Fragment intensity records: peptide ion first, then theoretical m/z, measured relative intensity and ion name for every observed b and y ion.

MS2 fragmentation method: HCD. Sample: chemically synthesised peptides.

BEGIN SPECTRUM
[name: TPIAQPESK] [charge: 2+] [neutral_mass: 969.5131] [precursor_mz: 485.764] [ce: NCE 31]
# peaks
147.113 (0.06) = y1
199.108 (0.28) = b2
234.145 (0.34) = y2
312.192 (0.13) = b3
363.187 (0.02) = y3
383.229 (0.08) = b4
386.714 (0.02) = y7++
435.240 (1.00) = y8++
460.240 (0.88) = y4
511.287 (0.10) = b5
588.299 (0.10) = y5
659.336 (0.87) = y6
737.383 (0.02) = b7
772.420 (0.51) = y7
869.473 (0.09) = y8
END SPECTRUM

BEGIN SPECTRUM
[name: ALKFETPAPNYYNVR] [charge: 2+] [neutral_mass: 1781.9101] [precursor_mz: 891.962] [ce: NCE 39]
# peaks
175.119 (0.22) = y1
185.128 (0.13) = b2
274.187 (0.06) = y2
313.223 (0.04) = b3
388.230 (0.06) = y3
460.292 (0.20) = b4
463.230 (0.04) = y7++
478.266 (0.02) = b9++
551.294 (0.07) = y4
589.334 (0.04) = b5
690.382 (0.02) = b6
714.357 (0.07) = y5
828.400 (0.03) = y6
925.453 (0.27) = y7
996.490 (0.09) = y8
1093.542 (1.00) = y9
1194.590 (0.26) = y10
1323.633 (0.23) = y11
1470.701 (0.22) = y12
END SPECTRUM

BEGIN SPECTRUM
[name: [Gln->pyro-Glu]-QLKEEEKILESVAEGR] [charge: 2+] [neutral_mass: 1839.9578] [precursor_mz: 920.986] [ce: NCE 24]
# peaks
175.119 (0.18) = y1
232.140 (0.52) = y2
361.183 (0.12) = y3
432.220 (0.36) = y4
482.261 (0.34) = b4
531.289 (0.09) = y5
611.304 (0.44) = b5
618.321 (0.70) = y6
740.346 (0.39) = b6
744.881 (0.18) = y13++
747.363 (0.59) = y7
808.928 (0.40) = y14++
860.447 (1.00) = y8
868.441 (0.59) = b7
973.531 (0.71) = y9
981.525 (0.71) = b8
1094.609 (0.40) = b9
1101.626 (0.58) = y10
1223.652 (0.35) = b10
1230.669 (0.31) = y11
1359.711 (0.27) = y12
1409.752 (0.19) = b12
1609.832 (0.23) = b14
END SPECTRUM

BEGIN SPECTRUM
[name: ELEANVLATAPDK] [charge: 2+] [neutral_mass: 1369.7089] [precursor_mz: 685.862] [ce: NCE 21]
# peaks
147.113 (0.03) = y1
243.134 (0.30) = b2
262.140 (0.02) = y2
359.193 (0.68) = y3
372.177 (0.18) = b3
430.230 (0.47) = y4
443.214 (0.07) = b4
500.277 (0.03) = y10++
531.277 (0.36) = y5
557.257 (0.07) = b5
564.798 (0.10) = y11++
602.314 (0.65) = y6
621.340 (0.03) = y12++
656.325 (0.19) = b6
715.398 (1.00) = y7
769.409 (0.06) = b7
814.467 (0.28) = y8
840.446 (0.04) = b8
928.510 (0.33) = y9
941.494 (0.05) = b9
999.547 (0.30) = y10
1012.531 (0.04) = b10
1128.589 (0.31) = y11
END SPECTRUM

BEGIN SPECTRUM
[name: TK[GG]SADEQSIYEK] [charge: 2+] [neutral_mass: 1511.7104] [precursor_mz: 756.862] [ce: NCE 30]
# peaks
147.113 (0.10) = y1
276.155 (0.10) = y2
344.193 (0.30) = b2
431.225 (0.12) = b3
439.219 (0.32) = y3
481.215 (0.01) = b8++
502.262 (0.03) = b4
552.303 (0.07) = y4
617.289 (0.04) = b5
639.335 (0.13) = y5
706.339 (0.15) = y11++
746.332 (0.03) = b6
767.393 (0.07) = y6
874.390 (0.03) = b7
896.436 (0.11) = y7
961.422 (0.04) = b8
1011.463 (0.15) = y8
1074.506 (0.06) = b9
1082.500 (0.22) = y9
1169.532 (1.00) = y10
1237.570 (0.02) = b10
1366.612 (0.02) = b11
END SPECTRUM

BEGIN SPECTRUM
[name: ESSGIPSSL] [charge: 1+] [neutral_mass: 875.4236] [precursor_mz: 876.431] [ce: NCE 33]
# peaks
132.102 (0.02) = y1
217.082 (0.02) = b2
219.134 (0.15) = y2
306.166 (0.13) = y3
361.135 (0.14) = b4
403.219 (1.00) = y4
474.219 (0.04) = b5
516.303 (0.02) = y5
END SPECTRUM

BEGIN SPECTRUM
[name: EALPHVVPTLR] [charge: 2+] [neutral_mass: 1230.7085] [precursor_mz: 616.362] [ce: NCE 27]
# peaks
175.119 (0.03) = y1
201.087 (0.10) = b2
314.171 (0.03) = b3
411.253 (0.13) = y7++
459.780 (1.00) = y8++
486.303 (0.13) = y4
516.322 (0.08) = y9++
548.283 (0.03) = b5
551.840 (0.03) = y10++
585.372 (0.17) = y5
647.351 (0.05) = b6
684.440 (0.18) = y6
746.420 (0.04) = b7
821.499 (0.08) = y7
918.552 (0.25) = y8
END SPECTRUM

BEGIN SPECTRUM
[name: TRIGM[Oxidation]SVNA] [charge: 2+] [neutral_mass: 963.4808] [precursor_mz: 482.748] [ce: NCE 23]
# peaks
204.098 (0.49) = y2
258.156 (0.11) = b2
303.166 (0.02) = y3
331.668 (0.06) = b6++
371.240 (0.03) = b3
381.202 (0.14) = b7++
390.198 (0.03) = y4
428.262 (0.02) = b4
438.224 (0.35) = b8++
575.297 (0.11) = b5
662.329 (0.20) = b6
707.339 (0.08) = y7
761.397 (1.00) = b7
875.440 (0.05) = b8
END SPECTRUM

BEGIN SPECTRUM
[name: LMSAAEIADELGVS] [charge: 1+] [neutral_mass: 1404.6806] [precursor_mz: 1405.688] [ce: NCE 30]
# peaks
245.132 (0.06) = b2
332.164 (0.10) = b3
403.201 (0.11) = b4
474.238 (0.23) = b5
603.281 (1.00) = b6
716.365 (0.43) = b7
902.429 (0.36) = b9
1003.494 (0.06) = y10
1031.471 (0.35) = b10
1144.555 (0.03) = b11
1201.577 (0.07) = b12
END SPECTRUM

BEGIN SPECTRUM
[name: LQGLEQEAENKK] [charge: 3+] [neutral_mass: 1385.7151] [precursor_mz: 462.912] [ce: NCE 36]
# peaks
147.113 (0.41) = y1
242.150 (0.52) = b2
275.208 (0.47) = y2
295.169 (0.06) = y5++
299.171 (0.61) = b3
389.251 (0.66) = y3
412.255 (0.13) = b4
488.241 (0.05) = y8++
518.293 (0.42) = y4
541.298 (0.14) = b5
544.783 (0.08) = y9++
573.293 (0.06) = y10++
589.330 (1.00) = y5
718.373 (0.83) = y6
846.432 (0.39) = y7
975.474 (0.46) = y8
END SPECTRUM

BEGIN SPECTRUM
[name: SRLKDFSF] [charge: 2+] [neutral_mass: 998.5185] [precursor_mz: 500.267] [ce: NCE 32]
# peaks
166.086 (0.81) = y1
244.140 (0.13) = b2
253.118 (0.70) = y2
300.677 (0.13) = b5++
357.224 (0.06) = b3
374.211 (0.27) = b6++
417.727 (0.31) = b7++
485.319 (0.26) = b4
600.346 (1.00) = b5
747.415 (0.44) = b6
756.393 (0.04) = y6
834.447 (0.23) = b7
END SPECTRUM

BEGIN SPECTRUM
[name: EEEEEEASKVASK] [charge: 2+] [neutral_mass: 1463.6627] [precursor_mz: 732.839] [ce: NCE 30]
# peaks
147.113 (0.39) = y1
234.145 (1.00) = y2
259.092 (0.13) = b2
305.182 (0.83) = y3
388.135 (0.11) = b3
404.250 (0.21) = y4
531.217 (0.11) = b9++
846.300 (0.09) = b7
933.332 (0.07) = b8
1061.427 (0.39) = b9
1160.495 (0.38) = b10
1231.532 (0.30) = b11
1318.564 (0.26) = b12
END SPECTRUM

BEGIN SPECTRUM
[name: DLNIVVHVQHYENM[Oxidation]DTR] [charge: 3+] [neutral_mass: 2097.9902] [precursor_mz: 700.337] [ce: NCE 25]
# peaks
229.118 (0.18) = b2
276.167 (0.39) = y2
343.161 (0.39) = b3
456.245 (0.16) = b4
541.222 (0.05) = y8++
555.314 (0.06) = b5
578.317 (0.08) = b10++
605.251 (0.01) = y9++
652.272 (0.03) = y5
654.786 (0.05) = y10++
659.849 (0.01) = b11++
723.315 (0.28) = y11++
724.370 (0.04) = b12++
772.849 (0.55) = y12++
781.315 (0.06) = y6
822.383 (1.00) = y13++
878.925 (0.36) = y14++
912.423 (0.30) = b15++
935.947 (0.60) = y15++
944.378 (0.07) = y7
1018.568 (0.03) = b9
1081.437 (0.06) = y8
1209.495 (0.04) = y9
1308.564 (0.01) = y10
END SPECTRUM

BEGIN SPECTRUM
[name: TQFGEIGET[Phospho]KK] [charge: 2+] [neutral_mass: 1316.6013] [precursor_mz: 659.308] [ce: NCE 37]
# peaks
147.113 (0.11) = y1
230.114 (1.00) = b2
275.208 (0.12) = y2
377.182 (0.06) = b3
563.246 (0.04) = b5
642.286 (0.10) = y5
755.370 (0.08) = y6
941.434 (0.11) = y8
1088.502 (0.14) = y9
END SPECTRUM